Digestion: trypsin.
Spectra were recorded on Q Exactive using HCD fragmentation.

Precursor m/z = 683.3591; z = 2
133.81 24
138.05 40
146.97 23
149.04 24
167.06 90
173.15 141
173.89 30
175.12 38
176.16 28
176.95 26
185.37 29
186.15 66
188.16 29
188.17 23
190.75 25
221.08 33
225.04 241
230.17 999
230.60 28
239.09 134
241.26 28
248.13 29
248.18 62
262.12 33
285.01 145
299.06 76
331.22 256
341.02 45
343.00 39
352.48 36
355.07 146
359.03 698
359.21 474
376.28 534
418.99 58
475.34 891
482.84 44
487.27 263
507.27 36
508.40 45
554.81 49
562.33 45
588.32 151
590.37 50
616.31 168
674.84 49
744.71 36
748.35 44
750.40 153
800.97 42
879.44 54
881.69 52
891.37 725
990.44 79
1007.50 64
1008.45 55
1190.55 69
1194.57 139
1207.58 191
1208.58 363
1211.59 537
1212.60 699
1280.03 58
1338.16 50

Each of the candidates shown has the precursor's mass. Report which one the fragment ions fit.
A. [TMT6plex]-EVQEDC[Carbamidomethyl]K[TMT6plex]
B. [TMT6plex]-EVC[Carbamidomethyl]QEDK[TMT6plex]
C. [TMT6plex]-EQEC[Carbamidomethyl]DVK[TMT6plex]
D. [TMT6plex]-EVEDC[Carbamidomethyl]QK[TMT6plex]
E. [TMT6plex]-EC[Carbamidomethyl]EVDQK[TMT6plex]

Option C, [TMT6plex]-EQEC[Carbamidomethyl]DVK[TMT6plex]. Match counts for b and y ions: 4 for A, 4 for B, 11 for C, 4 for D and 4 for E.

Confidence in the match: very strong, 99%
Ions assigned:
230.17 tag ion
331.22 a1
359.21 b1
376.28 y1
475.34 y2
487.27 b2
588.32 a3
590.37 y3
616.31 b3
674.84 parent-NH3 2+
750.40 y4
879.44 y5
891.37 b5
990.44 b6
1007.50 y6